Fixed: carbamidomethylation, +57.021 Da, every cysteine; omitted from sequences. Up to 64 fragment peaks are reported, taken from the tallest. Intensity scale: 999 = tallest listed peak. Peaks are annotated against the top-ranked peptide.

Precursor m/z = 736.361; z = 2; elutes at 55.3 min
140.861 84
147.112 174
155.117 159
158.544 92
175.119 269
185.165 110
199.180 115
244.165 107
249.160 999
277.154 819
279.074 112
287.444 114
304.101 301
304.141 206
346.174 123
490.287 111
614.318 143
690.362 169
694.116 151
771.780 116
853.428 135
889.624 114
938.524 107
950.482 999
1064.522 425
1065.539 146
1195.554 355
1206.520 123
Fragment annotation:
147.112 y_1
490.287 y_4
690.362 y_6
853.428 y_7
950.482 y_8
1064.522 y_9
1195.554 y_10
277.154 b_2
249.160 a_2
Peptide call: LYMNPYAETELK (prob. 0.99)
Elemental formula: C67H102N14O21S; Calculated monoisotopic mass: 1470.7065 Da; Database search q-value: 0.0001; Measured neutral mass: 1470.707 Da; Order taken from the database: L1-Y2, A7-E8, T9-L11

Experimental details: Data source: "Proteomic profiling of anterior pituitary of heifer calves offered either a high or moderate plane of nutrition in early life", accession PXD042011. Taxon: Bos taurus. Recorded for this sample: material: anterior pituitary; treatment: high plane of nutrition; time: 21 weeks of age. Protease: trypsin. Fragmentation was carried out by HCD, with Q Exactive HF as the instrument.